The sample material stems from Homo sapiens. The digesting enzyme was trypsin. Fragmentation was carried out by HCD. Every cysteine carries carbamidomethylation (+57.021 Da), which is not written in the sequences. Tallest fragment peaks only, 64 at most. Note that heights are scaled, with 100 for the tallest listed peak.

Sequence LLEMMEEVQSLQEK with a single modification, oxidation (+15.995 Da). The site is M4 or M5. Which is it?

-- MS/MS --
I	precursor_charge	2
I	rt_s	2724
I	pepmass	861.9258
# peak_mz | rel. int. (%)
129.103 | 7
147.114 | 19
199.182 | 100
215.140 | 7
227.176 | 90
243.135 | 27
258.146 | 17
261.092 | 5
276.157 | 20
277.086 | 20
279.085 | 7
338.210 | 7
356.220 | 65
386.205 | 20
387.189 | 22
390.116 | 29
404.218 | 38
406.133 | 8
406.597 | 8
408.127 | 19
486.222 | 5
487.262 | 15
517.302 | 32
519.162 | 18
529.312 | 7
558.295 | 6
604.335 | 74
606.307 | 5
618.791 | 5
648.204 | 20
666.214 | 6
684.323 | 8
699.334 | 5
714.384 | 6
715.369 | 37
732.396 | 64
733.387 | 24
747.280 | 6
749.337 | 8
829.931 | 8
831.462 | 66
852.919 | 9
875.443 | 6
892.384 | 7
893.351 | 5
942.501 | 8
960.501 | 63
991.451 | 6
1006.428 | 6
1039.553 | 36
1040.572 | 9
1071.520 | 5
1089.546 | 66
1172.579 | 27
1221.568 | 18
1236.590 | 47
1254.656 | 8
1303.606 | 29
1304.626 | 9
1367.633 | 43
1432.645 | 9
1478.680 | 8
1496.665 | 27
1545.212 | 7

M5 fits b4 at 487.262, y10++ at 618.791 and y10 at 1236.590; the alternative, M4, fails to. Site assignment: M5 (LLEMM(+15.99)EEVQSLQEK).

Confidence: near certain
Assignments: y1-H2O 129.103; y1 147.114; a2 199.182; internal-LE-CO 215.140; b2 227.176; internal-LE 243.135; y2-H2O 258.146; internal-EM 261.092; y2 276.157; internal-M(+15.99)E 277.086; internal-MM(+15.99) 279.085; b3-H2O 338.210; b3 356.220; y3-H2O 386.205; y3-NH3 387.189; internal-EMM(+15.99)-H2O 390.116; y3 404.218; internal-M(+15.99)EE 406.133; internal-EMM(+15.99) 408.127; internal-EEVQ 486.222; b4 487.262; y4 517.302; y5 604.335; y10++ 618.791; y11++ 684.323; y6-H2O 714.384; y6-NH3 715.369; y6 732.396; y7 831.462; parent-H2O++ 852.919; b7 892.384; y8-H2O 942.501; y8 960.501; b8 991.451; y9 1089.546; y10-CH4SO 1172.579; y10 1236.590; y11 1367.633; y12-H2O 1478.680; y12 1496.665